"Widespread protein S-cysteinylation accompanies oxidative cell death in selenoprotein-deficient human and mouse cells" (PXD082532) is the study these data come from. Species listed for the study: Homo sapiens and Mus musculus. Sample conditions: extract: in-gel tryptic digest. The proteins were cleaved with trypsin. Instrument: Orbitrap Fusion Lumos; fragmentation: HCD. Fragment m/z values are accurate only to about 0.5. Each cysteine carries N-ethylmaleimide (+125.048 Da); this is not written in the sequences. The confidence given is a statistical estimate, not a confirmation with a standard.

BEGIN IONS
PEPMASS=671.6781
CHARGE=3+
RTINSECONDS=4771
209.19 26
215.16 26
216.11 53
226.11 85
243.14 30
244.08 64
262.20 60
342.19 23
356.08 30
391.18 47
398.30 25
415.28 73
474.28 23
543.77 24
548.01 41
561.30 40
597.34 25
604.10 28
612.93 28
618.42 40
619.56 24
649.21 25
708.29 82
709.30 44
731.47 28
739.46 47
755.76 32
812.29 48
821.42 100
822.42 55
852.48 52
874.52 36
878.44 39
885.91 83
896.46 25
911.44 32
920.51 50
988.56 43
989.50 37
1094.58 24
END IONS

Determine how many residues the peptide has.
The peptide has 18 residues.

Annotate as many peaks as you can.
| m/z | ion |
|---|---|
| 216.11 | a(2)+ |
| 226.11 | b(2)-H2O+ |
| 243.14 | y(2)-H2O+ |
| 244.08 | b(2)+ |
| 391.18 | b(3)+ |
| 398.30 | y(4)-NH3+ |
| 415.28 | y(4)+ |
| 604.10 | y(11)-H2O++ |
| 612.93 | y(11)++ |
| 649.21 | y(6)+ |
| 755.76 | y(14)++ |
| 812.29 | y(15)++ |
| 874.52 | y(8)+ |
| 885.91 | y(16)++ |
| 988.56 | y(9)+ |

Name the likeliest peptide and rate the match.
NEFITLAHVNPQSFPGNK
How sure: 99%

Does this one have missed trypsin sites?
Count: 0.

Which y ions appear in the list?
y4, y6, y8, y9, y11, y14, y15 and y16.

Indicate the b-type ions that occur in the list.
b2 and b3.